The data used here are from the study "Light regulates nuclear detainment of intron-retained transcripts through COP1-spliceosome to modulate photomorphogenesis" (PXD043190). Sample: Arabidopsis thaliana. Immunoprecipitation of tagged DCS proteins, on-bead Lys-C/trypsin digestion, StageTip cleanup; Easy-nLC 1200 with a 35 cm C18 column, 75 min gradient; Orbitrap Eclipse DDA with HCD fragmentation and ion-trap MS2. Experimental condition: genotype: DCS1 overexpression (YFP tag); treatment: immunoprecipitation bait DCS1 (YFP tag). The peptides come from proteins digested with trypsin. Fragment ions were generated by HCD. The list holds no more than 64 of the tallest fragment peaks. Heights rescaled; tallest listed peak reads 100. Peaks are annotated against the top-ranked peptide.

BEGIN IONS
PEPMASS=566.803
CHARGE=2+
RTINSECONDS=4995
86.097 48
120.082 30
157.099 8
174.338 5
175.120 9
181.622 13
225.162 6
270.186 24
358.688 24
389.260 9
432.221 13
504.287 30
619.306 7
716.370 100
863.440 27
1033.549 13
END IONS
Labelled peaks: 175.120 (y1+), 504.287 (y4+), 619.306 (y5+), 358.688 (y6++), 863.440 (y7+), 432.221 (y7++), 1033.549 (y9+), 157.099 (b2+), 270.186 (b3+), 716.370 (b7+), 86.097 (imm. L/I), 120.082 (imm. F)
Best match: VGLFPDSLER, secure
Mods: none
Share of listed intensity explained: 91%
Backbone bonds with an ion: 8 of 9
Neutral mass: 1131.591 Da
Order taken from the database: L8-E9